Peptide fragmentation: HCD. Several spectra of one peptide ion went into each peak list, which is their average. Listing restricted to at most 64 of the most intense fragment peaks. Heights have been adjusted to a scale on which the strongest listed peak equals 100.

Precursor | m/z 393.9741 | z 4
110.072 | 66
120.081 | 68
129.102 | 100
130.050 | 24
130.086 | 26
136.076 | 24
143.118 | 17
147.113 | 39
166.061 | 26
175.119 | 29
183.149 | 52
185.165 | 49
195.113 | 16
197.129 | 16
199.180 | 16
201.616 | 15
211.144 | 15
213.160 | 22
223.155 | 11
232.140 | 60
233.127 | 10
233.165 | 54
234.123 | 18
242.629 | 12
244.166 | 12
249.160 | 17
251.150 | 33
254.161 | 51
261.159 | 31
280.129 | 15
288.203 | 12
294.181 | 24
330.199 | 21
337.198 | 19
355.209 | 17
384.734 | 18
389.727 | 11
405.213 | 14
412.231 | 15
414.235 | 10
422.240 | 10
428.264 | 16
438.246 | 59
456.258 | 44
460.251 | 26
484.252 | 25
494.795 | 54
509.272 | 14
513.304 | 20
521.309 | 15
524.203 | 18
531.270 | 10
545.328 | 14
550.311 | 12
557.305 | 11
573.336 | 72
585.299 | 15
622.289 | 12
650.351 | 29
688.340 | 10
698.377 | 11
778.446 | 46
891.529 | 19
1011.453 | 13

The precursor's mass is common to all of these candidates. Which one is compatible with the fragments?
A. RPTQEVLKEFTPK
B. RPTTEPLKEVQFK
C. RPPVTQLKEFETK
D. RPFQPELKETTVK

Candidate B.

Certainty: 0.99
Identified fragments: y1 = 147.113 | y2 = 294.181 | y3 = 422.240 | y4 = 521.309 | y4^2 = 261.159 | y5 = 650.351 | y6 = 778.446 | y6^2 = 389.727 | y7 = 891.529 | y8^2 = 494.795 | y8^3 = 330.199 | b2 = 254.161 | b3 = 355.209 | b4 = 456.258 | b5 = 585.299 | y1-H2O = 129.102 | y1-NH3 = 130.086 | y3-NH3 = 405.213 | y9-H2O^2 = 550.311 | b3-H2O = 337.198 | b4-H2O = 438.246 | a4 = 428.264 | a5 = 557.305 | F immonium = 120.081